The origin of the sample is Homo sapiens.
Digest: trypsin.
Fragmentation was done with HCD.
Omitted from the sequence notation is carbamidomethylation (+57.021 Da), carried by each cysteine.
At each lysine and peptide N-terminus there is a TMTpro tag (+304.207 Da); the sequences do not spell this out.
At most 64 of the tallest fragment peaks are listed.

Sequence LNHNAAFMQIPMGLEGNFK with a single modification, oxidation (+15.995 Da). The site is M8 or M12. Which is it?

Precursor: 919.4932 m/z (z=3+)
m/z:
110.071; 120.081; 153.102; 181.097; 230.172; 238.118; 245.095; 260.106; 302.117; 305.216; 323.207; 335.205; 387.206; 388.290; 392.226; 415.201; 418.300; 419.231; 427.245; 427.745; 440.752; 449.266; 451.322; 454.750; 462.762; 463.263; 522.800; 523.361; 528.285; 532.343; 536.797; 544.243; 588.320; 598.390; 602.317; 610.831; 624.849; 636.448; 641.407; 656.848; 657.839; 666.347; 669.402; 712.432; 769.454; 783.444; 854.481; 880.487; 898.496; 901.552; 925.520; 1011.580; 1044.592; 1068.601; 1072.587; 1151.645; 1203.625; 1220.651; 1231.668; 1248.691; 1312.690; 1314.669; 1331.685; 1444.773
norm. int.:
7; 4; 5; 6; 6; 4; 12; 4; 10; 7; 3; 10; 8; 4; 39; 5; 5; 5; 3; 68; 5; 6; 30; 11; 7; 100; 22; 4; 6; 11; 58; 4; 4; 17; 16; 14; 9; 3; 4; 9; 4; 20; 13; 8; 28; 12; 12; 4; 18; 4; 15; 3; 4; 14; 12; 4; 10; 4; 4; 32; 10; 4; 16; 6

M12 carries the modification: LNHNAAFMQIPM[Oxidation]GLEGNFK. For b8++ at 602.317, b9++ at 666.347 and b9 at 1331.685, M12 gives a match and placement on M8 gives none.

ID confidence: 0.99
Peak labels: 110.071 -> immonium H | 120.081 -> immonium F | 245.095 -> internal PM[Oxidation] | 260.106 -> internal MQ | 302.117 -> internal PM[Oxidation]G | 305.216 -> tag ion | 335.205 -> b3++ | 392.226 -> b4++ | 415.201 -> internal IPM[Oxidation]G | 418.300 -> b1 | 419.231 -> b5-NH3++ | 427.745 -> b5++ | 451.322 -> y1 | 454.750 -> b6-NH3++ | 463.263 -> b6++ | 528.285 -> b7-NH3++ | 532.343 -> b2 | 536.797 -> b7++ | 544.243 -> internal PM[Oxidation]GLE | 598.390 -> y2 | 602.317 -> b8++ | 624.849 -> y9-CH4SO++ | 641.407 -> a3 | 656.848 -> y9++ | 657.839 -> b9-NH3++ | 666.347 -> b9++ | 669.402 -> b3 | 712.432 -> y3 | 769.454 -> y4 | 783.444 -> b4 | 854.481 -> b5 | 880.487 -> y5-H2O | 898.496 -> y5 | 925.520 -> b6 | 1011.580 -> y6 | 1044.592 -> a7 | 1068.601 -> y7 | 1072.587 -> b7 | 1151.645 -> y8-CH4SO | 1203.625 -> b8 | 1248.691 -> y9-CH4SO | 1312.690 -> y9 | 1314.669 -> b9-NH3 | 1331.685 -> b9 | 1444.773 -> b10